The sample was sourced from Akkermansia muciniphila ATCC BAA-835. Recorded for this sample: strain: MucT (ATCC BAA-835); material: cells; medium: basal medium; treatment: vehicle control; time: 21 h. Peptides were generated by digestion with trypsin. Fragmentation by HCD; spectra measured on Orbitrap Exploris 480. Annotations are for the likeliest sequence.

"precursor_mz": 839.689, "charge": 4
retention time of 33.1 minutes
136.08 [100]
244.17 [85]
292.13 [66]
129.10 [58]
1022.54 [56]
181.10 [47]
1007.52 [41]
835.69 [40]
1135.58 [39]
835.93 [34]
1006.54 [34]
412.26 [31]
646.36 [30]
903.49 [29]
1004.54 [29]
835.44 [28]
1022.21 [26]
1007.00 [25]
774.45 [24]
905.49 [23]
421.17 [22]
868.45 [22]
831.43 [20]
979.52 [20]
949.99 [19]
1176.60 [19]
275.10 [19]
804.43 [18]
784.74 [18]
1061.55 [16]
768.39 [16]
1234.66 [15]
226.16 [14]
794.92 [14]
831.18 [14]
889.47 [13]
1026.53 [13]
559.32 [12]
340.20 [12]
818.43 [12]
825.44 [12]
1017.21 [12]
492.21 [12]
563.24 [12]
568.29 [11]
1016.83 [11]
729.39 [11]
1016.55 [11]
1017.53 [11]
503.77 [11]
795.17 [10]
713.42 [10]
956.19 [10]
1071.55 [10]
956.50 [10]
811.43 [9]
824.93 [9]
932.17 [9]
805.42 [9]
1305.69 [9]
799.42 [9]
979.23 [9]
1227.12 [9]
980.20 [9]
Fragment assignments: 244.17 -> y2 +PK; 412.26 -> y4 +PA; 559.32 -> y5 +F; 646.36 -> y6 +S; 774.45 -> y7 +K; 905.49 -> y8 +M; 1006.54 -> y9 +T; 503.77 -> y9 2+; 1135.58 -> y10 +E; 568.29 -> y10 2+; 1234.66 -> y11 +V; 1305.69 -> y12 +A; 768.39 -> y14 2+ +TE; 824.93 -> y15 2+ +I; 868.45 -> y16 2+ +S; 949.99 -> y17 2+ +Y; 1007.00 -> y18 2+ +N; 1176.60 -> y21 2+ +PNK; 784.74 -> y21 3+; 1227.12 -> y22 2+ +T; 818.43 -> y22 3+; 1022.21 -> y28 3+; 292.13 -> b2 +YQ; 421.17 -> b3 +E; 492.21 -> b4 +A; 563.24 -> b5 +A; 804.43 -> b7 +KL; 903.49 -> b8 +V; 1004.54 -> b9 +T; 729.39 -> b13 2+; 1061.55 -> b19 2+; 129.10 -> y1-H2O; 226.16 -> y2-H2O; 275.10 -> b2-NH3; 835.44 -> precursor-NH3 4+; 340.20 -> internal PNK; 136.08 -> imm Y; 825.44 -> y15 2+ iso1; 835.69 -> precursor-NH3 4+ iso1; 835.93 -> precursor-NH3 4+ iso2; 1022.54 -> y28 3+ iso1
Leading candidate: YQEAAKLVTPNKNYSITEAVETMKSFPAPK
Estimated confidence: high
Other possibilities: none found
Chemical formula: C151H239N37O47S
Monoisotopic mass: 3354.7170 Da
Backbone bonds with an ion: 22 of 29
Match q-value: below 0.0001
Protein's organism: Akkermansia muciniphila
Precursor neutral mass: 3354.727 Da